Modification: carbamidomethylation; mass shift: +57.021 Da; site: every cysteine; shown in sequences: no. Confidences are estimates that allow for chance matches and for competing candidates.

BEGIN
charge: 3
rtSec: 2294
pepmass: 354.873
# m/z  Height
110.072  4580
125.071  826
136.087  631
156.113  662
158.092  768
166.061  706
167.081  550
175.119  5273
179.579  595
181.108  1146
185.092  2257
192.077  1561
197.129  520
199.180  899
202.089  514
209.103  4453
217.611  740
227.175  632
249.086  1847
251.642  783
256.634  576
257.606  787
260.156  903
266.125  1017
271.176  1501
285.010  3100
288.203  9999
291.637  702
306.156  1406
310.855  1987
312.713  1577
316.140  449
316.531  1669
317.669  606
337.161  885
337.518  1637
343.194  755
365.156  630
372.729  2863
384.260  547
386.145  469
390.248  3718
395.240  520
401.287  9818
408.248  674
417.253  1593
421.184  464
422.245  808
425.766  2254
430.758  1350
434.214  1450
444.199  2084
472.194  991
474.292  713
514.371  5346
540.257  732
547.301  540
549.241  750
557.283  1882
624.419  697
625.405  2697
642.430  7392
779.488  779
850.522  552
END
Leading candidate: DPAHQLLLR
Conf.: 0.99
Also possible: none close
PTMs: none
Elemental formula: C47H79N15O13
Matched intensity: 68%
Cleavages seen: 8 of 8
Species: Homo sapiens
Observed mass: 1061.597 Da
Order not fixed by the main ion series: none
Peak labels: 175.12 is y1; 288.20 is y2; 401.29 is y3; 514.37 is y4; 642.43 is y5; 779.49 is y6; 390.25 is y6 2+; 850.52 is y7; 425.77 is y7 2+; 474.29 is y8 2+; 316.53 is y8 3+; 421.18 is b4; 549.24 is b5; 158.09 is y1-NH3; 271.18 is y2-NH3; 384.26 is y3-NH3; 625.41 is y5-NH3; 417.25 is y7-NH3 2+; 202.09 is b4-H2O 2+; 185.09 is a2; 181.11 is internal AH-CO; 199.18 is internal LL-CO; 209.10 is internal AH; 227.18 is internal LL; 266.13 is internal HQ; 306.16 is internal PAH; 337.16 is internal AHQ; 434.21 is internal PAHQ; 547.30 is internal PAHQL; 110.07 is immonium H

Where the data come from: The analysed material came from Homo sapiens. Precursor fragmentation: HCD.